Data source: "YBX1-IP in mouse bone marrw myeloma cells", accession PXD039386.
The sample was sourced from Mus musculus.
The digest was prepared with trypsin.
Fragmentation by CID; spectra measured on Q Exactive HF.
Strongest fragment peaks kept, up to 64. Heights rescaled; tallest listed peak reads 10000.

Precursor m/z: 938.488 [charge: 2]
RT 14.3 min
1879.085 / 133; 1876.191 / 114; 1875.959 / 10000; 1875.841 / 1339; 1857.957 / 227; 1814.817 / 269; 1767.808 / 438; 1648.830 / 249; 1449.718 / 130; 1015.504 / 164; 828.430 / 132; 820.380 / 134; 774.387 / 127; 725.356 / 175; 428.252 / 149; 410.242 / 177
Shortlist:
  (+57.02)-VATVPQHATSGPGPADVSK (less likely, 35%)
Precursor neutral mass: 1874.961 Da
Explained peaks: {"410.242": "b(4)-H2O", "428.252": "b(4)", "774.387": "y(16)^2", "1015.504": "y(11)", "1648.830": "y(17)", "1875.959": "prec"}